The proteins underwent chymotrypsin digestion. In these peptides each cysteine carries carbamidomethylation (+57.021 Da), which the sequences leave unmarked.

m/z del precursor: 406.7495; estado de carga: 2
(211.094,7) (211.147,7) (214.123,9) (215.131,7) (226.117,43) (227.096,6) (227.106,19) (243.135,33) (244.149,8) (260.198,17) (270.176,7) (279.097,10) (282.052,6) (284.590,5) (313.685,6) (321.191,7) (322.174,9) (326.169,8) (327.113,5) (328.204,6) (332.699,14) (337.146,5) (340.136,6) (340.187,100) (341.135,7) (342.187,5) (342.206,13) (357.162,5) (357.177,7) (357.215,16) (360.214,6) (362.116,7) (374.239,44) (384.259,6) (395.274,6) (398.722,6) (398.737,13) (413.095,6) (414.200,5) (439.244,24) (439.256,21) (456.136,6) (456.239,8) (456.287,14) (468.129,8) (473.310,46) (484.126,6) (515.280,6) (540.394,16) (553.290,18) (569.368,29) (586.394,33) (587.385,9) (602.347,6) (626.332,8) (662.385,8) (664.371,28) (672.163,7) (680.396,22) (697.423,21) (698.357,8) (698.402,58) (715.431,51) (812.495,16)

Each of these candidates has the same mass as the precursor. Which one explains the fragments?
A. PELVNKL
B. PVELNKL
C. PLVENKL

Final answer: A, PELVNKL. The number of matched b and y ions is 9 for A, 6 for B and 7 for C.

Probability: 0.99
Interpreted peaks: 340.187 [b3], 698.402 [y6-NH3], 715.431 [y6], 473.310 [y4], 374.239 [y3], 586.394 [y5], 243.135 [int. EL], 569.368 [y5-NH3], 664.371 [b6-NH3], 697.423 [y6-H2O], 439.256 [b4], 227.106 [b2], 553.290 [b5], 260.198 [y2], 357.215 [y3-NH3], 456.287 [y4-NH3], 322.174 [b3-H2O]